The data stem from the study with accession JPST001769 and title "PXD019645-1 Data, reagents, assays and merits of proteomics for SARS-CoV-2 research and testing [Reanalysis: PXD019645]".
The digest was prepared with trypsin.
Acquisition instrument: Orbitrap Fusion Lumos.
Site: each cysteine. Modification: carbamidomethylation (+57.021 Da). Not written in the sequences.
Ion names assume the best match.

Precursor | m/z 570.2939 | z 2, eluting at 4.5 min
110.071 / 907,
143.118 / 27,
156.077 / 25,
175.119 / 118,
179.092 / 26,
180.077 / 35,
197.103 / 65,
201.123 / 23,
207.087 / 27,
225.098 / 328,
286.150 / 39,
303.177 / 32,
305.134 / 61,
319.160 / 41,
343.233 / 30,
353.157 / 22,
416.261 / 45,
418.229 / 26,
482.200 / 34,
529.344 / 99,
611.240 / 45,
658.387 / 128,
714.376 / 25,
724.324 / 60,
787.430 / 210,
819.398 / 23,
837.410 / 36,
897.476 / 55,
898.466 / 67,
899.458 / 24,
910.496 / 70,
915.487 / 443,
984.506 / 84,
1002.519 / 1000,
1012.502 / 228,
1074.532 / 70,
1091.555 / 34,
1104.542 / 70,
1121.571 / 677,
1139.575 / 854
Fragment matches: 175.12 is y1, 303.18 is y2, 416.26 is y3, 529.34 is y4, 658.39 is y5, 787.43 is y6, 915.49 is y7, 1002.52 is y8, 225.10 is b2, 353.16 is b3, 482.20 is b4, 611.24 is b5, 724.32 is b6, 837.41 is b7, 286.15 is y2-17, 897.48 is y7-18, 898.47 is y7-17, 984.51 is y8-18, 207.09 is b2-18, 819.40 is b7-18, 197.10 is a2, 1139.58 is prec, 110.07 is Imm-H
Possible sequences: {"HSQEELLQR": "99%"}
Backbone bonds with an ion: 8 of 8